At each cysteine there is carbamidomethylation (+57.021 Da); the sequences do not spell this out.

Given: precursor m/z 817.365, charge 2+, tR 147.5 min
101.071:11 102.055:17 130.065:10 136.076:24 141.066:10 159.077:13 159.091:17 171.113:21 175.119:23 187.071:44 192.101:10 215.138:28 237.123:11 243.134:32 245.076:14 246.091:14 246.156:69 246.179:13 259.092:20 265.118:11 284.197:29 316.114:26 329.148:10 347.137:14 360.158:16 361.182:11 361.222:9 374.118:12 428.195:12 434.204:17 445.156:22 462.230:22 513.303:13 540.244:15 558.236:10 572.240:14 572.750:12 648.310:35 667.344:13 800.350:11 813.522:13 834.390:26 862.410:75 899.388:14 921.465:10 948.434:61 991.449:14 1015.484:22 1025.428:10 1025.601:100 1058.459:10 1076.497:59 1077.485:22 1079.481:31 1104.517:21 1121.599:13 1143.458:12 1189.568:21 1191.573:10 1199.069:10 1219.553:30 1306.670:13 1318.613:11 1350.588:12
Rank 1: ADEELQNWWTDAR (0.99)
Molecular formula: C71H100N20O25
Matched intensity: 38%
Bond coverage: 11 of 12
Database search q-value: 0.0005
Measured neutral mass: 1632.715 Da
Explained peaks: 101.07 = imm. Q, 102.06 = imm. E, 159.08 = a2, 159.09 = imm. W, 175.12 = y1, 187.07 = b2, 246.16 = y2, 316.11 = b3, 361.18 = y3, 374.12 = internal DEE, 445.16 = b4, 462.23 = y4, 558.24 = b5, 648.31 = y5, 834.39 = y6, 948.43 = y7, 1076.50 = y8, 1189.57 = y9, 1318.61 = y10

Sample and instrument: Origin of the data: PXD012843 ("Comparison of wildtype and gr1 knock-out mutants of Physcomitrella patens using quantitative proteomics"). The analysed material came from Physcomitrium patens. Sample conditions: material: protonema; treatment: high light; time: 1 h; mixed genotypes: wild type background (plastid roGFP2 sensor line) and gr1 knockout. The proteins had been digested by trypsin. Instrument used: Q Exactive. Fragmentation used: HCD.